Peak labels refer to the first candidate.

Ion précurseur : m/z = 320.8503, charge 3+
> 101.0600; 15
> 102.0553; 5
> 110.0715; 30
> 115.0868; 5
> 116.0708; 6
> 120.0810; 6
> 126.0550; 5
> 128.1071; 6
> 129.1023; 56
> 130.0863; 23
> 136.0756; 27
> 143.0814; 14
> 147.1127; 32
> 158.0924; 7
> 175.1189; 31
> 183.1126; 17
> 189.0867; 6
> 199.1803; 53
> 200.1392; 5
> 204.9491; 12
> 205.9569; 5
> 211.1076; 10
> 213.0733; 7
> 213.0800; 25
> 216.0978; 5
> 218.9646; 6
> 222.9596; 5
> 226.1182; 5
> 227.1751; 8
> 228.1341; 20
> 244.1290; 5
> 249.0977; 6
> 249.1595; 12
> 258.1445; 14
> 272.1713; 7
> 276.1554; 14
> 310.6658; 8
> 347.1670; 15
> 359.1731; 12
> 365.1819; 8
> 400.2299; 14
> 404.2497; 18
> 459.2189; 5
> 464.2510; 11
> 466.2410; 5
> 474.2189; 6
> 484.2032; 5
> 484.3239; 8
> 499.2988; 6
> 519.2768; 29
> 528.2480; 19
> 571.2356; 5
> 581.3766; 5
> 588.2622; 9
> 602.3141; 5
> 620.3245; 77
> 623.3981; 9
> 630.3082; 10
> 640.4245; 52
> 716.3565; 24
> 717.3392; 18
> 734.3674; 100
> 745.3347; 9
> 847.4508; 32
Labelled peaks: [(102.06, "Imm-E"), (129.10, "y1-H2O+"), (130.09, "y1-NH3+"), (147.11, "y1+"), (199.18, "a2+"), (200.14, "internal IN-CO"), (216.10, "internal NT"), (227.18, "b2+"), (228.13, "internal IN"), (244.13, "internal DK"), (258.14, "y2-H2O+"), (276.16, "y2+"), (310.67, "y5++"), (359.17, "y6-NH3++"), (404.25, "y3+"), (459.22, "internal NTDK"), (474.22, "internal TDKE"), (519.28, "y4+"), (602.31, "y5-H2O+"), (620.32, "y5+"), (716.36, "y6-H2O+"), (717.34, "y6-NH3+"), (734.37, "y6+"), (847.45, "y7+")]
Candidate peptides:
- LINTDKEK (firm, 99%)
Molecular formula: C41H73N11O15; Calculated mass: 959.5288 Da; Precursor error: +0.3 ppm; Matched intensity: 55%; Backbone bonds with an ion: 7 of 7; Source protein: Protein transport protein Sec24C (SEC24C, P53992); Protein positions: 663-670; Measured neutral mass: 959.529 Da

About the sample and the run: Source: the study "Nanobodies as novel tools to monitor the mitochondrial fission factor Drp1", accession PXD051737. The sample derives from Homo sapiens. Recorded for this sample: strain: U2OS; material: cell lysate pull-down (bound fraction); extract: nanotrap immunoprecipitation. Protease: trypsin. The data come from Q Exactive HF. The peak lists were processed by MaxQuant, which moves fragments of known charge to their 1+ m/z.